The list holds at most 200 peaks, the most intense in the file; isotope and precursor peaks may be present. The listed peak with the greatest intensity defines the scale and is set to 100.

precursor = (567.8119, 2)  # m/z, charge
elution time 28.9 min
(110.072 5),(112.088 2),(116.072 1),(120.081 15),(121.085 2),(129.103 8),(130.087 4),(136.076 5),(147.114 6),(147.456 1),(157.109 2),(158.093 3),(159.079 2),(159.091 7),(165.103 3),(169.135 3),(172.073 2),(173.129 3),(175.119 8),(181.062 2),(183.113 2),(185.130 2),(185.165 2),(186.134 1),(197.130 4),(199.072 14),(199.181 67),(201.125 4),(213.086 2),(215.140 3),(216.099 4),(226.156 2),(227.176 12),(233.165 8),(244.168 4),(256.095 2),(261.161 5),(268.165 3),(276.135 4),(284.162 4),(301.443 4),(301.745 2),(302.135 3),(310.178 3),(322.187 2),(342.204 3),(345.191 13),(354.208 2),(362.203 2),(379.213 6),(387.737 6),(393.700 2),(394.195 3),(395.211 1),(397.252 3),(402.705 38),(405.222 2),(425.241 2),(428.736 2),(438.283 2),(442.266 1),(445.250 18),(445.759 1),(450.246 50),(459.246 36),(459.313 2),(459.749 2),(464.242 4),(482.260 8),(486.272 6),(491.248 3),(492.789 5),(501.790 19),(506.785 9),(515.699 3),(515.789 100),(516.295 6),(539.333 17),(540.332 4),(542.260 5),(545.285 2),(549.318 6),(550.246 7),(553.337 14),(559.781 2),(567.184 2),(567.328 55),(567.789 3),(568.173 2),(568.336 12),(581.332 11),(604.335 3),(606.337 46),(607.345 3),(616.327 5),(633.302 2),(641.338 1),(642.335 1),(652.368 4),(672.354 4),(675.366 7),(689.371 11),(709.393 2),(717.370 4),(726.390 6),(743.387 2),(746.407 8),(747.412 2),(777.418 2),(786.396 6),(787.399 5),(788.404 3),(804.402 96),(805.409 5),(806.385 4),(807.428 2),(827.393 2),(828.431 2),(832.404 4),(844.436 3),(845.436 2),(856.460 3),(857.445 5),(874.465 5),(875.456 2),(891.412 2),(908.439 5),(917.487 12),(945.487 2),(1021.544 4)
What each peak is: 147.11 y1; 362.20 y3; 491.25 y4; 604.34 y5; 675.37 y6; 746.41 y7; 874.47 y8; 1021.54 y9; 261.16 b2; 129.10 y1-H2O; 130.09 y1-NH3; 856.46 y8-H2O; 857.45 y8-NH3; 428.74 y8-H2O++; 233.17 a2; 120.08 imm(F); 121.09 imm(F) iso1; 747.41 y7 iso1
Sequence: IFQAALEQSK (90%)
Modified residues: none | Monoisotopic mass: 1133.6081 Da | Precursor error: +1.0 ppm | Intensity explained: 9% | Cleavages seen: 8 of 9 | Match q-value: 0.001 | Protein's organism: Danio rerio | Observed mass: 1133.609 Da

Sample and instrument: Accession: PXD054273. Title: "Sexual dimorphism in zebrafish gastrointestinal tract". The sample was sourced from Danio rerio. Conditions of this sample: material: gastrointestinal tract. Digestion: trypsin. The spectra come from Q Exactive HF, and fragmentation was by HCD.